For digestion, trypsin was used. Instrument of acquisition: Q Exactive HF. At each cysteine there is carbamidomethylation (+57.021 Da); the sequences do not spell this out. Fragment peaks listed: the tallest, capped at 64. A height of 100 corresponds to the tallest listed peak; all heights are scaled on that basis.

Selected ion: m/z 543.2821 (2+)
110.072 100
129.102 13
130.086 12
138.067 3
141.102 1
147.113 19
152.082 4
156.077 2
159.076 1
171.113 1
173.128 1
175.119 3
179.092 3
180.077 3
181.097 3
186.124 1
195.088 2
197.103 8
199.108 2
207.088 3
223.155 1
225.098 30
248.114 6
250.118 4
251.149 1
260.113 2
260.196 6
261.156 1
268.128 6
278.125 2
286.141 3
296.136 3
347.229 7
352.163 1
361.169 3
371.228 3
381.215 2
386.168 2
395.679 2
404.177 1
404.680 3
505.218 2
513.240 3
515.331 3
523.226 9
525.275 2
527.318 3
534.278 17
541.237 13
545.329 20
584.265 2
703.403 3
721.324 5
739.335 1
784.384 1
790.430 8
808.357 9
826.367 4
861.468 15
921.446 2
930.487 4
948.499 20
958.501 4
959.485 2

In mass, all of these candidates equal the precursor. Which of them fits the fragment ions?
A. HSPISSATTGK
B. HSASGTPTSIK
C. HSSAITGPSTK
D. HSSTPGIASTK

Pick B, HSASGTPTSIK. The b and y ions that match come to 4 for A, 13 for B, 5 for C and 4 for D.

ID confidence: 99%
What each peak is: 110.07 is immonium H; 225.10 is b2; 948.50 is y10; 545.33 is y5; 147.11 is y1; 534.28 is precursor-H2O^2+; 861.47 is y9; 541.24 is b6; 129.10 is y1-H2O; 130.09 is y1-NH3; 523.23 is b6-H2O; 808.36 is b9-H2O; 790.43 is y8; 197.10 is a2; 347.23 is y3; 260.20 is y2; 268.13 is internal PTS-H2O; 721.32 is b8-H2O; 930.49 is y10-H2O; 826.37 is b9; 404.68 is b9-H2O^2+; 703.40 is y7; 361.17 is b8-H2O^2+; 207.09 is b2-H2O; 296.14 is b3; 286.14 is internal PTS; 181.10 is internal TP-H2O; 527.32 is y5-H2O; 513.24 is a6; 199.11 is internal TP; 921.45 is b10-H2O; 278.13 is b3-H2O; 159.08 is internal SA; 739.34 is b8; 171.11 is internal TP-CO